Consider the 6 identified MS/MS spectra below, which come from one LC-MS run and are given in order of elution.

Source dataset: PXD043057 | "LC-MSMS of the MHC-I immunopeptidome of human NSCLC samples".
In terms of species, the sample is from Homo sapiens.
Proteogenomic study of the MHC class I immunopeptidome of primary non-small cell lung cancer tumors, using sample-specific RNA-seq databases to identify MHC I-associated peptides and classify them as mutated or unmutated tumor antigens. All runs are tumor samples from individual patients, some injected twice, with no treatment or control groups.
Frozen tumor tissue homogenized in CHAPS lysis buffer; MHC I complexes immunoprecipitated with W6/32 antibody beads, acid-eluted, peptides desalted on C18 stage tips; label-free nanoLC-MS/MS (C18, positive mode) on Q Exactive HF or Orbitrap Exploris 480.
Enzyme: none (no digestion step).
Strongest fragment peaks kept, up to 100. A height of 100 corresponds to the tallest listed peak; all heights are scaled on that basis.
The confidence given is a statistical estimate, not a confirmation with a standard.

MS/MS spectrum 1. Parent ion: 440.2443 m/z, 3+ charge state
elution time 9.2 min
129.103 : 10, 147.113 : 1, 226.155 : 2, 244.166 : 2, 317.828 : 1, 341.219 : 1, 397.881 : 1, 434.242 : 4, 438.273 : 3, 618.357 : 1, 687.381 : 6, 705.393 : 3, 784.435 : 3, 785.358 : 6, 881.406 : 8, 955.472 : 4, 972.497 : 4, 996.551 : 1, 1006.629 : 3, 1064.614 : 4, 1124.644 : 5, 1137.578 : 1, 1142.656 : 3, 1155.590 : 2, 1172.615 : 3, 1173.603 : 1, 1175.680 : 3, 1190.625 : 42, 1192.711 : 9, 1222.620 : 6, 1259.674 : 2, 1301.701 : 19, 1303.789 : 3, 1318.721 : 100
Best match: RRATESRDLSK (confidence 90%)
Share of listed intensity explained: 52%
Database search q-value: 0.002
Protein's organism: Homo sapiens
Identified fragments:
147.113,y1
618.357,y5
705.393,y6
972.497,b8
1172.615,b10
129.103,y1-H2O
687.381,y6-H2O
955.472,b8-NH3
1155.590,b10-NH3
434.242,precursor-H2O^3
1318.721,precursor

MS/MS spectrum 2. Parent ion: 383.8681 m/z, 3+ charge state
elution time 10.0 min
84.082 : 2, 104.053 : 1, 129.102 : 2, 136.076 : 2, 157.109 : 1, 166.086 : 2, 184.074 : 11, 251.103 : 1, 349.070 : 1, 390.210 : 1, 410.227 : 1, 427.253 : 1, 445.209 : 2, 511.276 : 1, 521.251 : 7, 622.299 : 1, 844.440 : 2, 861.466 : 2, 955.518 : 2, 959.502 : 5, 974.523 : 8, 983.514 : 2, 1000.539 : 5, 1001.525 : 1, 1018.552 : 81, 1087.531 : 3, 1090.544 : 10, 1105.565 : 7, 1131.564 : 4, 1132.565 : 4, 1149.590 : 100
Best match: RRNTTGTGRM (confidence 90%)
Share of listed intensity explained: 45%
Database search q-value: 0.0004
Protein's organism: Homo sapiens
Identified fragments:
521.251,y5
622.299,y6
157.109,b2^2
427.253,b3
844.440,b8
1000.539,b9
410.227,b3-NH3
511.276,b4-NH3
983.514,b9-NH3
1149.590,precursor
104.053,Imm-M

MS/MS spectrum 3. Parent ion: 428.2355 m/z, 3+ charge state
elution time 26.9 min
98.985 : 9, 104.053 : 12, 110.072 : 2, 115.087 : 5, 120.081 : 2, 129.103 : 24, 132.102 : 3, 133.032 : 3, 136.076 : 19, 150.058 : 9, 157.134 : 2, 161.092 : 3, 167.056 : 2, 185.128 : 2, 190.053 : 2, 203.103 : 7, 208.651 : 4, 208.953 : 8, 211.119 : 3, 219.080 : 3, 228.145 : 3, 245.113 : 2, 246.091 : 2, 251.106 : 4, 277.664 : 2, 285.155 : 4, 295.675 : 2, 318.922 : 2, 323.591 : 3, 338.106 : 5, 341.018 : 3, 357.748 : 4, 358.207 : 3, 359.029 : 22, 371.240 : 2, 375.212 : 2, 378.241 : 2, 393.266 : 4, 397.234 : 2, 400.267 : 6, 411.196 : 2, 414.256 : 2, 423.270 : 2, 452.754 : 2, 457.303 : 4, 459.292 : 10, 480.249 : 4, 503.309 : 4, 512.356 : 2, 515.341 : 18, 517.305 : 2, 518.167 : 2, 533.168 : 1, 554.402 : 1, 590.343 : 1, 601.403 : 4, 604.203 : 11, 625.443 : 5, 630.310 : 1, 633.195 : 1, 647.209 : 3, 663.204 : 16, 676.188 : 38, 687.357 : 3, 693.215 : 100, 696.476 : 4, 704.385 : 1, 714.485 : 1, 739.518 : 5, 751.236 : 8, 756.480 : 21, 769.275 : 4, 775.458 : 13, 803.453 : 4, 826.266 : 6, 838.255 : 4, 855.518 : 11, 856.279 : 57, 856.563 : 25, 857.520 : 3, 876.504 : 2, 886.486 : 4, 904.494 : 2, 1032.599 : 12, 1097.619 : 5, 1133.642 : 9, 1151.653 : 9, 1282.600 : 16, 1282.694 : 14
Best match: ARFKSNVTKTM (confidence 90%)
Share of listed intensity explained: 16%
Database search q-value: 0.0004
Protein's organism: Homo sapiens
Identified fragments:
150.058,y1
251.106,y2
480.249,y4
228.145,b2
375.212,b3
503.309,b4
590.343,b5
295.675,b5^2
704.385,b6
803.453,b7
904.494,b8
452.754,b8^2
1032.599,b9
1133.642,b10
211.119,b2-NH3
687.357,b6-NH3
886.486,b8-H2O
775.458,a7
876.504,a8
1282.694,precursor
104.053,Imm-M
120.081,Imm-F

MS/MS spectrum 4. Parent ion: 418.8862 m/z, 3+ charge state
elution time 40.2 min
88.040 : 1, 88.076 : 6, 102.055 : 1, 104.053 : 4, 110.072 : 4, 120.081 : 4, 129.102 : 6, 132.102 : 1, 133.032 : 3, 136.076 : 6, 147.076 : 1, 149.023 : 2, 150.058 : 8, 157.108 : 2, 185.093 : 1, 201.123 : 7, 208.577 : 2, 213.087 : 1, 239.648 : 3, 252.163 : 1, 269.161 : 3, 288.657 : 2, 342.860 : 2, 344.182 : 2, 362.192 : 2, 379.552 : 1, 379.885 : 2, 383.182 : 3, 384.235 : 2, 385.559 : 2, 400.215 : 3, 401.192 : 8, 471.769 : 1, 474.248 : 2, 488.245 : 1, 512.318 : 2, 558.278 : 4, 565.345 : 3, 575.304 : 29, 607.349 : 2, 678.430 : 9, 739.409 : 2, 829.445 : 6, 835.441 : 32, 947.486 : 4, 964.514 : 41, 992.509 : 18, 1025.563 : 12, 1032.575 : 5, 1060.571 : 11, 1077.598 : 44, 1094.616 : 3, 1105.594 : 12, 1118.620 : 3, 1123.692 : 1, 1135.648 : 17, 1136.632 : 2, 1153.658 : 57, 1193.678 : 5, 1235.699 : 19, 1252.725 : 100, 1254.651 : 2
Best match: RRMKEQYLM (confidence 90%)
Share of listed intensity explained: 27%
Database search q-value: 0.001
Protein's organism: Homo sapiens
Identified fragments:
150.058,y1
157.108,b2^2
829.445,b6
992.509,b7
1105.594,b8
488.245,b7-NH3^2
964.514,a7
1077.598,a8
1254.651,precursor
102.055,Imm-E
104.053,Imm-M
136.076,Imm-Y
Probable second peptide in the scan: RRFDIYRKV (3+), giving y4 565.345, b4 575.304, y5 678.430, b8 1135.648

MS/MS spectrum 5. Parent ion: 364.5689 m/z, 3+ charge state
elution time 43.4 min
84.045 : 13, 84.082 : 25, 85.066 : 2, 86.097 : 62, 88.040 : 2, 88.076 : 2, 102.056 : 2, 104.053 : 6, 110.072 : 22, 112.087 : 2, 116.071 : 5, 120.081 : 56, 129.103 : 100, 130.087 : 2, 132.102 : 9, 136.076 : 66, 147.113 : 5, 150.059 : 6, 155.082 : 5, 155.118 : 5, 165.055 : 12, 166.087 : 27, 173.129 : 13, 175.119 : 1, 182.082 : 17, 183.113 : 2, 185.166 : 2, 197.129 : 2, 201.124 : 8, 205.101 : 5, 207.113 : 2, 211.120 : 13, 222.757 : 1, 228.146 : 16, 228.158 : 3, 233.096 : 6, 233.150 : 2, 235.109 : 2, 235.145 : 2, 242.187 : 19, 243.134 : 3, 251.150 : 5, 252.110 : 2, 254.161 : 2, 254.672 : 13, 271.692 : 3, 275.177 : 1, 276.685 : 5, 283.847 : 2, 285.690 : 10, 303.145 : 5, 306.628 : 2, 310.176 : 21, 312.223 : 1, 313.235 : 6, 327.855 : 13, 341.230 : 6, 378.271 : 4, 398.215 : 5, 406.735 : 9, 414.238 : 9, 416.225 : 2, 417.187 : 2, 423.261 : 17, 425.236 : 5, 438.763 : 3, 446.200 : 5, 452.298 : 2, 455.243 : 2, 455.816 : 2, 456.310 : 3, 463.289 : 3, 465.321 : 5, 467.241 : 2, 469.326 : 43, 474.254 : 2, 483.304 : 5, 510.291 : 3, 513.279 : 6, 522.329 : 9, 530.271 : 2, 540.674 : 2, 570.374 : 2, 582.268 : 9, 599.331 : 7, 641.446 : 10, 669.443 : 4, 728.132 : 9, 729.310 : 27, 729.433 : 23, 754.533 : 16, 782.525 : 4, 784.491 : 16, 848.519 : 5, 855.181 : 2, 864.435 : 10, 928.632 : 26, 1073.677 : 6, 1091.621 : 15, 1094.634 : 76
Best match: ARLKTVLKY (confidence 99%)
Share of listed intensity explained: 33%
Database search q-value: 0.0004
Protein's organism: Homo sapiens
Identified fragments:
182.082,y1
310.176,y2
423.261,y3
522.329,y4
228.146,b2
341.230,b3
469.326,b4
570.374,b5
285.690,b5^2
669.443,b6
782.525,b7
455.816,b8^2
211.120,b2-NH3
452.298,b4-NH3
276.685,b5-H2O^2
313.235,a3
641.446,a6
754.533,a7
84.082,Imm-K-NH3
86.097,Imm-L/I
112.087,Imm-R-NH3
136.076,Imm-Y

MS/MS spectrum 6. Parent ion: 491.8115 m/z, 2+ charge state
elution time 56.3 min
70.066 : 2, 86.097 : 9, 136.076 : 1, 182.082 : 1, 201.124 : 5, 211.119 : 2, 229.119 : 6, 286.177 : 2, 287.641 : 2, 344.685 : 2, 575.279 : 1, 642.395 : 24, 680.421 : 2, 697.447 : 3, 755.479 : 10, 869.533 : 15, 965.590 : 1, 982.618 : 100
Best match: ARLSIRPGL (confidence 90%)
Share of listed intensity explained: 82%
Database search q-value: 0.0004
Protein's organism: Homo sapiens
Identified fragments:
286.177,y3
642.395,y6
755.479,y7
697.447,b6
211.119,b2-NH3
680.421,b6-NH3
982.618,precursor
70.066,Imm-P
86.097,Imm-L/I